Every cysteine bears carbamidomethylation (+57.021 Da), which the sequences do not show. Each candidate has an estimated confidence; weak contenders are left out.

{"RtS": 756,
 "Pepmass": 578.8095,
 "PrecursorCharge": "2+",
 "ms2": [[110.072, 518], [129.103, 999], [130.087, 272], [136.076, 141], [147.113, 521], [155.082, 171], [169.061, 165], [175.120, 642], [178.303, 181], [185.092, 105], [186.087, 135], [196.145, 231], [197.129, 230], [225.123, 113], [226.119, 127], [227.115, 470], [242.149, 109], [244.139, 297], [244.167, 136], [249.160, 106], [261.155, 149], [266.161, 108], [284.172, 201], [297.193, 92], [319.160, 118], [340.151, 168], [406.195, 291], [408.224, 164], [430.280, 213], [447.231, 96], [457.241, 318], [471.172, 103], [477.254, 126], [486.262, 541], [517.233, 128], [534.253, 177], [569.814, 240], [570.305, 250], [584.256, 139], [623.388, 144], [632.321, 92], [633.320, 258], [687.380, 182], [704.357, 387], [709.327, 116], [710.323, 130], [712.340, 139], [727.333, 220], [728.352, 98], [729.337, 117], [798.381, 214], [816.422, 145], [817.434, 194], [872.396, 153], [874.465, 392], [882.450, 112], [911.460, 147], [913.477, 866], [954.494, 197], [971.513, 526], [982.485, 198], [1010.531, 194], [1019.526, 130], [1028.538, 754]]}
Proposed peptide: SRPEQEALAR (99%)
Modified residues: none; Elemental formula: C47H81N17O17; Monoisotopic mass: 1155.5996 Da; Mass error: +4.2 ppm; Intensity explained: 27%; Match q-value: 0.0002; Observed mass: 1155.604 Da
Explained peaks: 175.120 y(1), 227.115 b(2)-NH3, 244.139 b(2), 430.280 y(4), 447.231 b(8)-H2O^2, 457.241 y(8)^2, 687.380 y(6), 709.327 b(6)-H2O, 727.333 b(6), 798.381 b(7), 816.422 y(7), 911.460 b(8), 913.477 y(8), 982.485 b(9)

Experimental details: The protease used was trypsin. Tandem mass spectra were obtained on Orbitrap Fusion Lumos by means of HCD fragmentation.